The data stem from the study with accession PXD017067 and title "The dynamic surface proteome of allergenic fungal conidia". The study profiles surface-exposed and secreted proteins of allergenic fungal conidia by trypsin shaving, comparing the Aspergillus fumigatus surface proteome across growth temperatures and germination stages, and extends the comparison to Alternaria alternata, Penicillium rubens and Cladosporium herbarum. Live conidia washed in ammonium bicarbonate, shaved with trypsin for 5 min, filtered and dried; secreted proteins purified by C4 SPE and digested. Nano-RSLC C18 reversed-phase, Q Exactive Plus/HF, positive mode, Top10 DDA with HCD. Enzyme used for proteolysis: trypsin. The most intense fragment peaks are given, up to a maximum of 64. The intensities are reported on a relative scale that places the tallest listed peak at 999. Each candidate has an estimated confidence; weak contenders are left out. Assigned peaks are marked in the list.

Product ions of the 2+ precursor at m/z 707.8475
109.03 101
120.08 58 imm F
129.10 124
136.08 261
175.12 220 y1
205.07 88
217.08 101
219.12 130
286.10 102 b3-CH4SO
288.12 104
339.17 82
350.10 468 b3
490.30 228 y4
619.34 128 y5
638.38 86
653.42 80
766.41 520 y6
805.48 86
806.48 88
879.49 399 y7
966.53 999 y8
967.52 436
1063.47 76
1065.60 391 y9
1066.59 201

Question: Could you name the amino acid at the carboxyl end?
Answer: R, that is, arginine.

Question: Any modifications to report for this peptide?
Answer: Yes. Modification(s): oxidation on M3.

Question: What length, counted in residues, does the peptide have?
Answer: A total of 12 residues.

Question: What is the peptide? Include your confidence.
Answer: SDM(+15.99)VSLFETTIR [very strong, 99%]

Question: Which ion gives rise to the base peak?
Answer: The ion y8 accounts for m/z 966.53: the last 8 residues (SLFETTIR), charge 1+.

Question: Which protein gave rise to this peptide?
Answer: Probable mannosyl-oligosaccharide alpha-1,2-mannosidase 1B (mns1B, Q4WRZ5, Aspergillus fumigatus), residues 107 to 118.

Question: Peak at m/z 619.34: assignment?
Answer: The identity of the m/z 619.34 peak is y5: the last 5 residues (ETTIR), charge 1+.